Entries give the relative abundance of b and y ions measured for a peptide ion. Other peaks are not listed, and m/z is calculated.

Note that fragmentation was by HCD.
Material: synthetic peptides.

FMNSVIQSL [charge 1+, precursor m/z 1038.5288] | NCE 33
MZ=132.102|INT=175 = y1
MZ=279.116|INT=999 = b2
MZ=347.193|INT=175 = y3
MZ=393.159|INT=648 = b3
MZ=480.191|INT=540 = b4
MZ=579.260|INT=230 = b5
MZ=692.344|INT=122 = b6

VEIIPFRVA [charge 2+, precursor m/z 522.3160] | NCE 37
MZ=229.118|INT=999 = b2
MZ=295.176|INT=120 = y5 2+
MZ=342.202|INT=200 = b3
MZ=345.224|INT=30 = y3
MZ=455.286|INT=20 = b4
MZ=492.293|INT=50 = y4
MZ=589.346|INT=979 = y5
MZ=702.430|INT=200 = y6
MZ=815.514|INT=240 = y7
MZ=944.556|INT=40 = y8

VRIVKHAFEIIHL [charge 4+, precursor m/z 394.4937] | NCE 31
MZ=132.102|INT=190 = y1
MZ=245.166|INT=40 = b6 3+
MZ=248.168|INT=30 = y4 2+
MZ=256.177|INT=170 = b2
MZ=269.161|INT=999 = y2
MZ=317.868|INT=20 = b8 3+
MZ=360.882|INT=50 = b9 3+
MZ=367.245|INT=160 = b6 2+
MZ=369.261|INT=160 = b3
MZ=382.245|INT=470 = y3
MZ=402.764|INT=549 = b7 2+
MZ=476.298|INT=210 = b8 2+
MZ=490.272|INT=40 = y8 2+
MZ=492.633|INT=30 = y12 3+
MZ=495.329|INT=160 = y4
MZ=540.819|INT=440 = b9 2+
MZ=596.424|INT=120 = b5
MZ=597.361|INT=190 = b10 2+
MZ=624.372|INT=100 = y5
MZ=653.903|INT=50 = b11 2+
MZ=733.483|INT=30 = b6
MZ=771.440|INT=20 = y6

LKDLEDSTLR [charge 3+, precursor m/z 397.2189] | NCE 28
MZ=175.119|INT=340 = y1
MZ=195.129|INT=40 = y3 2+
MZ=238.645|INT=60 = y4 2+
MZ=242.186|INT=120 = b2
MZ=288.203|INT=699 = y2
MZ=296.158|INT=10 = y5 2+
MZ=300.174|INT=70 = b5 2+
MZ=357.213|INT=250 = b3
MZ=357.687|INT=80 = b6 2+
MZ=389.251|INT=899 = y3
MZ=470.297|INT=140 = b4
MZ=476.283|INT=999 = y4
MZ=538.783|INT=350 = y9 2+
MZ=591.310|INT=979 = y5
MZ=599.340|INT=80 = b5
MZ=714.367|INT=110 = b6
MZ=720.352|INT=90 = y6
MZ=801.399|INT=10 = b7
MZ=833.436|INT=40 = y7
MZ=948.463|INT=70 = y8

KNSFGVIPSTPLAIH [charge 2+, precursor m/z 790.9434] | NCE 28
MZ=156.077|INT=999 = y1
MZ=243.145|INT=84 = b2
MZ=269.161|INT=281 = y2
MZ=330.177|INT=42 = b3
MZ=340.198|INT=113 = y3
MZ=477.246|INT=56 = b4
MZ=534.267|INT=28 = b5
MZ=550.335|INT=239 = y5
MZ=564.806|INT=28 = b11 2+
MZ=621.348|INT=42 = b12 2+
MZ=633.336|INT=239 = b6
MZ=651.382|INT=28 = y6
MZ=656.867|INT=84 = b13 2+
MZ=713.409|INT=14 = b14 2+
MZ=738.414|INT=28 = y7
MZ=746.420|INT=605 = b7
MZ=835.467|INT=774 = y8
MZ=843.472|INT=14 = b8
MZ=948.551|INT=197 = y9
MZ=1031.552|INT=127 = b10
MZ=1047.620|INT=28 = y10
MZ=1104.641|INT=98 = y11
MZ=1241.689|INT=28 = b12
MZ=1251.710|INT=28 = y12
MZ=1312.726|INT=127 = b13
MZ=1338.742|INT=56 = y13
MZ=1425.810|INT=197 = b14
MZ=1452.785|INT=28 = y14

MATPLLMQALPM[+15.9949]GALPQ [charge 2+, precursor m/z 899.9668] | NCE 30
MZ=147.076|INT=150 = y1
MZ=244.129|INT=999 = y2
MZ=304.133|INT=10 = b3
MZ=357.213|INT=60 = y3
MZ=514.269|INT=20 = b5
MZ=627.353|INT=50 = b6
MZ=729.360|INT=100 = y7
MZ=758.394|INT=20 = b7
MZ=842.444|INT=20 = y8
MZ=886.453|INT=20 = b8
MZ=957.490|INT=70 = b9
MZ=1070.574|INT=50 = b10

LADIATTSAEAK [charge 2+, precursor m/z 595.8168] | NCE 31
MZ=147.113|INT=70 = y1
MZ=185.128|INT=330 = b2
MZ=218.150|INT=70 = y2
MZ=300.155|INT=899 = b3
MZ=347.193|INT=50 = y3
MZ=413.239|INT=90 = b4
MZ=418.230|INT=50 = y4
MZ=484.277|INT=50 = b5
MZ=505.262|INT=100 = y5
MZ=606.309|INT=170 = y6
MZ=707.357|INT=509 = y7
MZ=778.394|INT=999 = y8
MZ=891.478|INT=220 = y9
MZ=1006.505|INT=559 = y10
MZ=1077.542|INT=180 = y11

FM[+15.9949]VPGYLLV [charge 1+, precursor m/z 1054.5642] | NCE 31
MZ=231.170|INT=50 = y2
MZ=295.111|INT=689 = b2
MZ=344.254|INT=20 = y3
MZ=394.180|INT=310 = b3
MZ=491.232|INT=20 = b4
MZ=548.254|INT=180 = b5
MZ=661.392|INT=999 = y6
MZ=711.317|INT=180 = b6
MZ=760.460|INT=180 = y7
MZ=824.401|INT=190 = b7
MZ=937.485|INT=80 = b8

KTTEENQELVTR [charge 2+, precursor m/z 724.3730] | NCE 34
MZ=175.119|INT=170 = y1
MZ=230.150|INT=120 = b2
MZ=276.167|INT=220 = y2
MZ=331.198|INT=30 = b3
MZ=375.235|INT=180 = y3
MZ=460.240|INT=40 = b4
MZ=488.319|INT=230 = y4
MZ=589.283|INT=40 = b5
MZ=617.362|INT=160 = y5
MZ=745.420|INT=200 = y6
MZ=859.463|INT=480 = y7
MZ=960.427|INT=30 = b8
MZ=988.506|INT=549 = y8
MZ=1073.511|INT=50 = b9
MZ=1117.548|INT=410 = y9
MZ=1172.579|INT=30 = b10
MZ=1218.596|INT=999 = y10
MZ=1319.644|INT=959 = y11

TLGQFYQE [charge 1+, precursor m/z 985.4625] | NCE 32
MZ=215.139|INT=999 = b2
MZ=272.160|INT=200 = b3
MZ=276.119|INT=599 = y2
MZ=400.219|INT=689 = b4
MZ=439.182|INT=669 = y3
MZ=547.287|INT=519 = b5
MZ=586.251|INT=160 = y4
MZ=710.351|INT=160 = b6
MZ=771.331|INT=50 = y6
MZ=838.409|INT=60 = b7

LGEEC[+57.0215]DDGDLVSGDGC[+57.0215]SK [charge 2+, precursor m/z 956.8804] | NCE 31
MZ=147.113|INT=20 = y1
MZ=171.113|INT=110 = b2
MZ=234.145|INT=90 = y2
MZ=300.155|INT=140 = b3
MZ=394.175|INT=80 = y3
MZ=429.198|INT=100 = b4
MZ=451.197|INT=340 = y4
MZ=566.224|INT=250 = y5
MZ=589.229|INT=20 = b5
MZ=623.245|INT=360 = y6
MZ=704.256|INT=60 = b6
MZ=710.277|INT=999 = y7
MZ=809.346|INT=280 = y8
MZ=819.283|INT=60 = b7
MZ=922.430|INT=180 = y9
MZ=991.331|INT=120 = b9
MZ=1037.457|INT=50 = y10
MZ=1094.478|INT=160 = y11
MZ=1104.415|INT=50 = b10
MZ=1203.483|INT=20 = b11
MZ=1209.505|INT=100 = y12
MZ=1324.532|INT=80 = y13
MZ=1484.563|INT=50 = y14

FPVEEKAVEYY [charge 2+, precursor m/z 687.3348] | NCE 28
MZ=182.081|INT=603 = y1
MZ=245.128|INT=377 = b2
MZ=344.197|INT=132 = b3
MZ=345.145|INT=679 = y2
MZ=473.239|INT=94 = b4
MZ=474.187|INT=38 = y3
MZ=515.266|INT=170 = b9 2+
MZ=565.274|INT=38 = y9 2+
MZ=596.798|INT=490 = b10 2+
MZ=602.282|INT=94 = b5
MZ=613.801|INT=999 = y10 2+
MZ=730.377|INT=113 = b6
MZ=772.388|INT=75 = y6
MZ=801.414|INT=170 = b7
MZ=900.483|INT=283 = b8
MZ=901.430|INT=207 = y7
MZ=1029.525|INT=584 = b9
MZ=1030.473|INT=490 = y8
MZ=1129.541|INT=377 = y9
MZ=1192.589|INT=170 = b10
MZ=1226.594|INT=113 = y10

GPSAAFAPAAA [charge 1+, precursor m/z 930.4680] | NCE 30
MZ=155.081|INT=30 = b2
MZ=232.129|INT=30 = y3
MZ=242.114|INT=120 = b3
MZ=313.151|INT=140 = b4
MZ=329.182|INT=999 = y4
MZ=384.188|INT=320 = b5
MZ=400.219|INT=400 = y5
MZ=531.256|INT=350 = b6
MZ=547.287|INT=40 = y6
MZ=602.293|INT=559 = b7
MZ=699.346|INT=90 = b8
MZ=770.383|INT=100 = b9
MZ=841.420|INT=120 = b10